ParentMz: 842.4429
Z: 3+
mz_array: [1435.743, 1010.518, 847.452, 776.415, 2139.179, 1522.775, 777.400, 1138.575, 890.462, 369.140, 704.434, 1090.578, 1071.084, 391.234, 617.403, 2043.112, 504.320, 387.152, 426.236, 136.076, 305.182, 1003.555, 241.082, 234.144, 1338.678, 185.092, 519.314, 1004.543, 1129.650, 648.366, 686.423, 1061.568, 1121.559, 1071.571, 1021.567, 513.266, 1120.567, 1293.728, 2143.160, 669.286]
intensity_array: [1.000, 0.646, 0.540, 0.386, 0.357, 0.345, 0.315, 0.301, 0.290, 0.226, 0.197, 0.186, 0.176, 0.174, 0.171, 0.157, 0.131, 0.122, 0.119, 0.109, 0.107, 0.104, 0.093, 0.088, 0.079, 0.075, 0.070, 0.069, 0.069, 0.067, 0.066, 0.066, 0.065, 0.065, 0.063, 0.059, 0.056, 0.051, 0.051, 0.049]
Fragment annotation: 136.076 = imm. Y | 185.092 = int. SP | 234.144 = y2 | 241.082 = b2-H2O | 305.182 = y3 | 369.140 = b3-H2O | 387.152 = b3 | 391.234 = int. PPPV | 426.236 = int. PSLQ | 504.320 = int. PPPVL | 519.314 = y5 | 617.403 = int. PPPVLL | 776.415 = y8 | 847.452 = y9 | 890.462 = b8 | 1003.555 = b9 | 1010.518 = y10 | 1021.567 = y20++ | 1061.568 = y21-NH3++ | 1090.578 = b10 | 1120.567 = y11-H2O | 1138.575 = y11 | 1435.743 = y14 | 1522.775 = y15 | 2139.179 = y21
Sequence: EEQPPPVLLSPSLQYAGAETLASK
Probability: 99%
Elemental formula: C113H181N27O38
Calculated monoisotopic mass: 2524.3061 Da
Error: +0.3 ppm
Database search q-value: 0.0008
From protein: Neuralized-like protein 4 (NEURL4, Q96JN8)
Protein's organism: Homo sapiens
Precursor neutral mass: 2524.307 Da

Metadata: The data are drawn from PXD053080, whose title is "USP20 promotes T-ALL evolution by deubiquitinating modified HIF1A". Taxonomy: Homo sapiens. The sample: material: cell lysate immunoprecipitate; genotype: USP20-Flag overexpression; treatment: anti-Flag (USP20-Flag) pull-down. Proteolytic enzyme: trypsin. The mass spectrometer used for acquisition was Orbitrap Exploris 480. Note that fragments of known charge are reported as if singly charged.